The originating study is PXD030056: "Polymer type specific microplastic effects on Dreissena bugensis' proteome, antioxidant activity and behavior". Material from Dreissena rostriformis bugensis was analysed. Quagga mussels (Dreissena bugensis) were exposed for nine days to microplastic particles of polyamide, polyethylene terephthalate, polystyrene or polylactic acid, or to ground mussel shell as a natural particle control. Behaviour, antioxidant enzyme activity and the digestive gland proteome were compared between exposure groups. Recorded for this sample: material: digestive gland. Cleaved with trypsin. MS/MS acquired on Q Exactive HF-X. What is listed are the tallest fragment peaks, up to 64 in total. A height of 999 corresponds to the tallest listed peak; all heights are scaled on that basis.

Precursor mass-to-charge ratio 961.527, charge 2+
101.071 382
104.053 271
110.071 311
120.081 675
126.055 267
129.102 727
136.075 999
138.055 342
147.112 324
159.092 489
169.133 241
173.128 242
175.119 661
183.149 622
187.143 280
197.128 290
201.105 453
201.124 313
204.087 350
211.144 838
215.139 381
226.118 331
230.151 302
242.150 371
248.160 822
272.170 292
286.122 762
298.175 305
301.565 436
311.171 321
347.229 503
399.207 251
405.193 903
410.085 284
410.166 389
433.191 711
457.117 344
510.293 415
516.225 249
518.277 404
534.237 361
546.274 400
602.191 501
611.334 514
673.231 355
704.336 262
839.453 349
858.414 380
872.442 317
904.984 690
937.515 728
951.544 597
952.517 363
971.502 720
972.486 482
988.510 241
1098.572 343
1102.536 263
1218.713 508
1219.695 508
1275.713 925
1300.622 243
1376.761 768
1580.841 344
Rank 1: IPMGFTGPAVLQVTYVTK - 0.99
PTMs: none | Chemical formula: C90H144N20O24S | Bonds covered: 14 of 17 | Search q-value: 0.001 | Stretches of unproven order: P8-A9, L11-V13
Annotation:
mz,ion
136.075,imm(Y)
1275.713,y12
211.144,b2
248.160,y2
1376.761,y13
286.122,internal-PMG
129.102,y1-H2O
971.502,b10
433.191,internal-PMGF
904.984,y17^2
120.081,imm(F)
183.149,a2
951.544,y8
611.334,y5
1218.713,y11
347.229,y3
510.293,y4
518.277,a5
546.274,b5
101.071,imm(Q)
242.150,internal-LQ
952.517,prec-H2O^2
534.237,internal-PMGFT
1580.841,y15
226.118,internal-GPA
147.112,y1
872.442,b9
201.124,internal-VT
230.151,y2-H2O
104.053,imm(M)
704.336,b7
399.207,b4
173.128,internal-VT-CO